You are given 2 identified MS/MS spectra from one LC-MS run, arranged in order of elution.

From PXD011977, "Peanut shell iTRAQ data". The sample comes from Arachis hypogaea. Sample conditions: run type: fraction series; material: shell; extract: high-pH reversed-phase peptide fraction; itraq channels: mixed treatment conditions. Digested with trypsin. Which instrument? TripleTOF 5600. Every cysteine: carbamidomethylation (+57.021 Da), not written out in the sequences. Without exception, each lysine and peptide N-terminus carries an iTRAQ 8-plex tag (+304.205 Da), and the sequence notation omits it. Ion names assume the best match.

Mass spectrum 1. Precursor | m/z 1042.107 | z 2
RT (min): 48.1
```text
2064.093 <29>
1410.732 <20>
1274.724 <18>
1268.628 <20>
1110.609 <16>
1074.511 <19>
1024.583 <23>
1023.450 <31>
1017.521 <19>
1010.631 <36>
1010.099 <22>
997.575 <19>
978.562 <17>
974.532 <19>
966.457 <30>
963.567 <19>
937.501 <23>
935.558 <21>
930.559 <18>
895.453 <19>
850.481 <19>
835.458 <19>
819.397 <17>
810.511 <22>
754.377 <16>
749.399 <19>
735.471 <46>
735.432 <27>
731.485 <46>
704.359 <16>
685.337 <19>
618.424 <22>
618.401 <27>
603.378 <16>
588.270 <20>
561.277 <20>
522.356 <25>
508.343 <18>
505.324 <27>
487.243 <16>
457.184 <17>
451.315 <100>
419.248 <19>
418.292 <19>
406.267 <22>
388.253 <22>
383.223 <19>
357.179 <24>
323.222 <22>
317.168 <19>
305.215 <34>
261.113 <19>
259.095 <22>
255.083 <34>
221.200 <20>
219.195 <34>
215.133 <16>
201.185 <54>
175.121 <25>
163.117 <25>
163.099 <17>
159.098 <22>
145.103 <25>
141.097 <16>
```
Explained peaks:
406.267	b1
451.315	y1
505.324	b2
522.356	y2
618.424	b3
731.485	b4
735.471	y4
850.481	y5
963.567	y6
Putative peptide: TVLIM(+15.99)ELIN(+0.98)NVAK
How sure: confident
Other contenders: n/a
Modifications: oxidation on M5 and deamidation on N9
Backbone bonds with an ion: 9 of 12

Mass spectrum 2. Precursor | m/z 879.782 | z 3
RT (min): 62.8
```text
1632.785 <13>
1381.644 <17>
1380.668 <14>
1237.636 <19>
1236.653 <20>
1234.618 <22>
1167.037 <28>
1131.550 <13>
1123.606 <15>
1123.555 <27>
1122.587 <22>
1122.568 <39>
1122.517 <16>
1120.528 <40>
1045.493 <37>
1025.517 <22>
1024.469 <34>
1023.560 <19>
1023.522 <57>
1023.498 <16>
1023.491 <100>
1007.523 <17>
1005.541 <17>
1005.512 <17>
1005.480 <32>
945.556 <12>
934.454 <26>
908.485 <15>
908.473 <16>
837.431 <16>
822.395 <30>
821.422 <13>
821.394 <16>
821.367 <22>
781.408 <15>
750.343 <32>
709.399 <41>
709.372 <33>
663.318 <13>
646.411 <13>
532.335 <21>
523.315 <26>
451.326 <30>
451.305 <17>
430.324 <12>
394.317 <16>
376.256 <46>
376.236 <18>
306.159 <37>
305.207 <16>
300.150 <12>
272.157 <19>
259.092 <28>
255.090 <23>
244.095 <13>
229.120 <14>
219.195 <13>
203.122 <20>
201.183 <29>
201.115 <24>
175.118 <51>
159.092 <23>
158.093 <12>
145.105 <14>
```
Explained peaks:
158.093	y1-NH3
175.118	y1
306.159	y2
376.256	b1
523.315	b2
663.318	y5
709.372	b4
750.343	y6
821.394	y7
837.431	b6
908.473	b7
934.454	y8
1005.512	y9
1045.493	b8
1120.528	y10
1122.517	y21-H2O^2
1131.550	y21^2
1380.668	y12
Putative peptide: AFADAGADVLFIDALASVEEMR with a sodium ion in place of a proton (+21.982 Da); the site is not settled
How sure: probable
Other contenders: n/a